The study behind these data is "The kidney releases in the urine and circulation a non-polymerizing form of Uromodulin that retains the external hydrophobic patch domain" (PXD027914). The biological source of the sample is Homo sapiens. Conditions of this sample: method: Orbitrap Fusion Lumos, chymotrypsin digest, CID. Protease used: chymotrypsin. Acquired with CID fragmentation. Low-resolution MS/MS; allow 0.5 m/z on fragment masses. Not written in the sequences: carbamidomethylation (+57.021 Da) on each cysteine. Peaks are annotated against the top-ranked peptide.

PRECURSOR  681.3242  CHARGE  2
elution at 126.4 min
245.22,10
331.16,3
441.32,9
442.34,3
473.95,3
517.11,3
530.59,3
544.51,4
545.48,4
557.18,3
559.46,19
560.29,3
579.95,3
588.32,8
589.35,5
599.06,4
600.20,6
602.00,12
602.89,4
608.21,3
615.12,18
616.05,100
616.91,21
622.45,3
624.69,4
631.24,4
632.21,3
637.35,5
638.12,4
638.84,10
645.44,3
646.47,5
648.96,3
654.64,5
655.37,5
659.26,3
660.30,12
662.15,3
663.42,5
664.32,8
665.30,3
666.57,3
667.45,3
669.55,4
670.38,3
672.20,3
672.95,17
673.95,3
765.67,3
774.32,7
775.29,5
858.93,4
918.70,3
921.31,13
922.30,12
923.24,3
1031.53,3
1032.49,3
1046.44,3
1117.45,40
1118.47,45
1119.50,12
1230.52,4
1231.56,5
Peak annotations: {"245.22": "y2 +IL", "441.32": "y4 +PV", "588.32": "y5 +F", "1031.53": "y9", "331.16": "b4", "557.18": "b6 +PE", "774.32": "b8 +GC", "921.31": "b9 +F", "1117.45": "b11 +PV", "1230.52": "b12 +I", "442.34": "y4 M+1"}
Assignment: SGADPEGCFPVIL - 0.99
Backbone bonds with an ion: 6 of 12 | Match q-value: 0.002 | From protein: Alcohol dehydrogenase class-3 (ADH5, P11766) | Position in protein: 53-65 | Precursor neutral mass: 1360.634 Da